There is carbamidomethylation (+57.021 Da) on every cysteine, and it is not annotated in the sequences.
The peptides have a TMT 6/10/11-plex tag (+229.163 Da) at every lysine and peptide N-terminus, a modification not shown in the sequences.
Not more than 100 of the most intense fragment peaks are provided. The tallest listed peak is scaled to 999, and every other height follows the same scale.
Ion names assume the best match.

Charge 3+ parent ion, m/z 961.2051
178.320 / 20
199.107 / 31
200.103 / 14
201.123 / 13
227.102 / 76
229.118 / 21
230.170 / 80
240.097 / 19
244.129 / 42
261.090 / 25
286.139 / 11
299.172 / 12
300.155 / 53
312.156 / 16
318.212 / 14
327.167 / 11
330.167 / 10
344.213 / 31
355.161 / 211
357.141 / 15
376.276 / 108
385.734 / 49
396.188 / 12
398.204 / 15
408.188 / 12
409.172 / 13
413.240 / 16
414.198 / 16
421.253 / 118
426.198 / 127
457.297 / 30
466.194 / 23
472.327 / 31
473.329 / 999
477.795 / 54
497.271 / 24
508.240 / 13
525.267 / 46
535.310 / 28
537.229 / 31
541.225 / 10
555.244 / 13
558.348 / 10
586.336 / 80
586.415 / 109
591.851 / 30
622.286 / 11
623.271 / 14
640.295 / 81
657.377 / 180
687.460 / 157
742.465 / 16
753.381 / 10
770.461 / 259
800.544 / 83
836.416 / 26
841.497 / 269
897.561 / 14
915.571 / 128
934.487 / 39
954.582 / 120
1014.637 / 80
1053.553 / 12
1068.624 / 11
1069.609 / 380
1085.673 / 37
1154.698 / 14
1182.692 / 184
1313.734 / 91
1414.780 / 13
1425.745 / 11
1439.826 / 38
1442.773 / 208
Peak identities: 376.276 is y1 +K; 473.329 is y2 +P; 586.415 is y3 +L; 687.460 is y4 +T; 800.544 is y5 +L; 915.571 is y6 +D; 1014.637 is y7 +V; 1085.673 is y8 +A; 1439.826 is y11 +PEQ; 344.213 is b1 +N; 457.297 is b2 +L; 586.336 is b3 +E; 657.377 is b4 +A; 770.461 is b5 +L; 841.497 is b6 +A; 954.582 is b7 +L; 1069.609 is b8 +D; 1182.692 is b9 +L; 1313.734 is b10 +M; 1442.773 is b11 +E; 897.561 is y6-H2O; 1425.745 is b11-NH3; 558.348 is a3; 742.465 is a5; 1154.698 is a9; 1414.780 is a11; 199.107 is internal EP-CO; 200.103 is internal QA; 201.123 is internal LD-CO; 227.102 is internal EP; 229.118 is internal LD; 261.090 is internal ME; 286.139 is internal AVD; 299.172 is internal QAV; 300.155 is internal ALD; 312.156 is internal DLT-H2O; 330.167 is internal DLT; 355.161 is internal PEQ; 413.240 is internal LALD; 414.198 is internal QAVD; 426.198 is internal PEQA; 525.267 is internal PEQAV; 640.295 is internal PEQAVD; 230.170 is intact tag
Peptide call: NLEALALDLMEPEQAVDLTLPK (firm)
Molecular formula: C123[13C]8H219N27[15N]2O40S; Monoisotopic mass: 2880.5924 Da; Explained intensity: 86%; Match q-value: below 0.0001; Protein match: X-ray repair cross-complementing protein 6 (XRCC6, P12956); Residues: 489-510; Species: Homo sapiens; Measured neutral mass: 2880.593 Da

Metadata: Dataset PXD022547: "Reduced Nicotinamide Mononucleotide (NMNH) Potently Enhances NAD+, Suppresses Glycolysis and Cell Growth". Sample origin: Homo sapiens. The sample: material: cultured cells. Proteins were subjected to digestion with trypsin. MS/MS on Orbitrap Fusion Lumos, fragmentation by HCD.